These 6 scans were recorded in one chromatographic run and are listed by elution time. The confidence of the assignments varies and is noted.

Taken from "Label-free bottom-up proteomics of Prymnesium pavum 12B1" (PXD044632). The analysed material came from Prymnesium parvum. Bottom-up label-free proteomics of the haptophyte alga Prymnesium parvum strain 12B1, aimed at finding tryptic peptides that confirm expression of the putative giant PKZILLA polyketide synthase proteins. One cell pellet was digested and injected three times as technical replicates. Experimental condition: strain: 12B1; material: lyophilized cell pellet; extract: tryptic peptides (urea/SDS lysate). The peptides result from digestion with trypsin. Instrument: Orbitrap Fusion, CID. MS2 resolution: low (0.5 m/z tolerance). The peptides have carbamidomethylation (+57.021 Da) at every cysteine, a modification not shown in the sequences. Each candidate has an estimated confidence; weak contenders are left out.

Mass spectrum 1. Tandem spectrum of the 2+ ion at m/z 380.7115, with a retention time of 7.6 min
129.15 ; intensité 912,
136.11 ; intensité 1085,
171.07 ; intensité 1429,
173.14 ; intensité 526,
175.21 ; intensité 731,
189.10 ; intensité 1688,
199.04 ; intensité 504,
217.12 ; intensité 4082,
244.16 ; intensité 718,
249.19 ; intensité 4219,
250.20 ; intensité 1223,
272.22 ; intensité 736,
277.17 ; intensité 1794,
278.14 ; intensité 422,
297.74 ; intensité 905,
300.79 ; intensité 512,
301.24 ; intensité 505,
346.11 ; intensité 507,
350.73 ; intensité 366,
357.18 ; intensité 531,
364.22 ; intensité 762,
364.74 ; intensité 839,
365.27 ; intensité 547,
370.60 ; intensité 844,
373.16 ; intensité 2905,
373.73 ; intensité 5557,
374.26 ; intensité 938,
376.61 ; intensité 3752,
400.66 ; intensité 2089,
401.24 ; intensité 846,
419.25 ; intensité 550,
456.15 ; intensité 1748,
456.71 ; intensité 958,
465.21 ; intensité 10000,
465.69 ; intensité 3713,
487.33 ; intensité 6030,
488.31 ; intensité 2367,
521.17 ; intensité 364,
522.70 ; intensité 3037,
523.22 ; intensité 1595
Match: not identified

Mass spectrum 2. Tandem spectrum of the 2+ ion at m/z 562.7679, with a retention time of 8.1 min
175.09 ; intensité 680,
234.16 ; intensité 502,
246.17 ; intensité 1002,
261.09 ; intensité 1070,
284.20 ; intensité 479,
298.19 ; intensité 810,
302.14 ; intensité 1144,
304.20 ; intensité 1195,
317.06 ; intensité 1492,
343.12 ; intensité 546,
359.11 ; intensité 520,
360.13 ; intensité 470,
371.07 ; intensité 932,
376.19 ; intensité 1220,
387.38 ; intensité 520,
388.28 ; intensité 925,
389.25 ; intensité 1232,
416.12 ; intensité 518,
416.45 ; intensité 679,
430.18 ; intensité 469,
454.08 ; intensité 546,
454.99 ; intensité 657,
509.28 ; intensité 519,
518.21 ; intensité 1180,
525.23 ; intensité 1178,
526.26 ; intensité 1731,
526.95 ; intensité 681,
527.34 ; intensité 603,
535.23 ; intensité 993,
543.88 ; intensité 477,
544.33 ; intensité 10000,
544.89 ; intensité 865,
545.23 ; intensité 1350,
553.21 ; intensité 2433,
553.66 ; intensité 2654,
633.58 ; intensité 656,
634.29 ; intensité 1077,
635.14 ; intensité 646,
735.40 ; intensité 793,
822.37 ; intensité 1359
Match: not identified

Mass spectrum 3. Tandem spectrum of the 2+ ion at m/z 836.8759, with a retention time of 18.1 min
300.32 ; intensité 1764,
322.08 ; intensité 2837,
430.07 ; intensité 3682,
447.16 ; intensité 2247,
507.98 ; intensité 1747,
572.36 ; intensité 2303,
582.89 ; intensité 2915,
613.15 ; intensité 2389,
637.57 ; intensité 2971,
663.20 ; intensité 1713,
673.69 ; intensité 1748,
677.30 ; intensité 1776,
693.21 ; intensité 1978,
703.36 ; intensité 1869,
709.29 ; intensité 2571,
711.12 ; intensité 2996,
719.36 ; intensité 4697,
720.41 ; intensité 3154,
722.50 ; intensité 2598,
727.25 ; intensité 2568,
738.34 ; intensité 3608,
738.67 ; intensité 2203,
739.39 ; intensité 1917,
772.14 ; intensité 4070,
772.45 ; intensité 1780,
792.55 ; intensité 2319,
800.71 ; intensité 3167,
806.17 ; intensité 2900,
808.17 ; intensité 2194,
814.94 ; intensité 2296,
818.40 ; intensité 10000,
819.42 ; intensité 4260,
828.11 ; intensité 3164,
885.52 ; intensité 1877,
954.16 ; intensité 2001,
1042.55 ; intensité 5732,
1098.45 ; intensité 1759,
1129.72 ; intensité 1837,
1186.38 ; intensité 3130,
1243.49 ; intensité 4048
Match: AALGSSGSHADSSDGTPR
P(correct): 90%
Mods: none
Calculated mass: 1671.7449 Da
Species: Prymnesium parvum
Annotated peaks: {"1042.55": "y10", "719.36": "y7", "1243.49": "b14", "430.07": "y4", "828.11": "prec-18(2+)", "1186.38": "y12", "637.57": "y13(2+)", "709.29": "y15(2+)", "613.15": "b8-18", "792.55": "y17-18(2+)", "954.16": "b11"}

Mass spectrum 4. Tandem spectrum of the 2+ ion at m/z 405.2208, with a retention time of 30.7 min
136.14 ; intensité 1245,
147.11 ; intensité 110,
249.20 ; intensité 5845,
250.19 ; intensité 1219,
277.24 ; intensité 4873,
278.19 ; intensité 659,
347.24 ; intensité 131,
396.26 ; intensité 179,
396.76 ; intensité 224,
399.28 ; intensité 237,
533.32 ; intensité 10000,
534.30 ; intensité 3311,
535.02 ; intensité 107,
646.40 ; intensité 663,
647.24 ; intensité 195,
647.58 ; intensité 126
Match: YLGVETK
P(correct): 60%
Annotated peaks: {"533.32": "y5", "249.20": "a2", "277.24": "b2", "534.30": "y5 iso1", "646.40": "y6", "647.24": "y6 iso1", "147.11": "y1"}

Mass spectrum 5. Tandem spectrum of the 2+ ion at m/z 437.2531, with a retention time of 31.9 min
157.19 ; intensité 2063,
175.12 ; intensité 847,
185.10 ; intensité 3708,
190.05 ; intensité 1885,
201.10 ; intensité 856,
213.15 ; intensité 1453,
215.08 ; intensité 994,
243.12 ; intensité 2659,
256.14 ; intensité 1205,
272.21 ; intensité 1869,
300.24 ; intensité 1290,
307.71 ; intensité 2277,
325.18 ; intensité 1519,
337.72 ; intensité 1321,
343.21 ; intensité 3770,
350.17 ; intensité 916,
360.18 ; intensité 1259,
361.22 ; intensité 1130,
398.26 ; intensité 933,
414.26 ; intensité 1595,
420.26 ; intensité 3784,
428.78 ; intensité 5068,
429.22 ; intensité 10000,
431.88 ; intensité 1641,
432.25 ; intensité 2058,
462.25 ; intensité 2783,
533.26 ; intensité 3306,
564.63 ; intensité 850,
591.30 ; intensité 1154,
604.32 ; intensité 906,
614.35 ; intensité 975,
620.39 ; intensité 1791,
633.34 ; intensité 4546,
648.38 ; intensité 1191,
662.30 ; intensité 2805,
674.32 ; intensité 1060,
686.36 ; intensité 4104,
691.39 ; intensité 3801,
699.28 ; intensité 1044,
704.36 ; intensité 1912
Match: none found

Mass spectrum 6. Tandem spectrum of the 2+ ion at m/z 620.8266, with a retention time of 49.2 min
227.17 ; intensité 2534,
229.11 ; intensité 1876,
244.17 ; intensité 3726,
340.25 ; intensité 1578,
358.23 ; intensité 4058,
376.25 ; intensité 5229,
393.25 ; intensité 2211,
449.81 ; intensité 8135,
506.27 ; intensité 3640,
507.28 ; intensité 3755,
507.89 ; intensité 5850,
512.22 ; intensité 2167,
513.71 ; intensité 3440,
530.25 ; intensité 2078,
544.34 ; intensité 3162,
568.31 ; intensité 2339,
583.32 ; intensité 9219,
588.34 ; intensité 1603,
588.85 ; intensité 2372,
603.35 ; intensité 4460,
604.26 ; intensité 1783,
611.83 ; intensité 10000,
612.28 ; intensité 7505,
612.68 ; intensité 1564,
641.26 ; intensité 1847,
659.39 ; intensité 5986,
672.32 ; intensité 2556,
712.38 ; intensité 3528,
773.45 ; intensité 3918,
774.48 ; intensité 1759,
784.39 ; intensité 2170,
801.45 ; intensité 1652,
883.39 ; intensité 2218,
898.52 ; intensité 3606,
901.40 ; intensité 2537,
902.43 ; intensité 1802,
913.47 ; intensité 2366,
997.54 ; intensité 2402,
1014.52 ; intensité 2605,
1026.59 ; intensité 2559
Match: no peptide assigned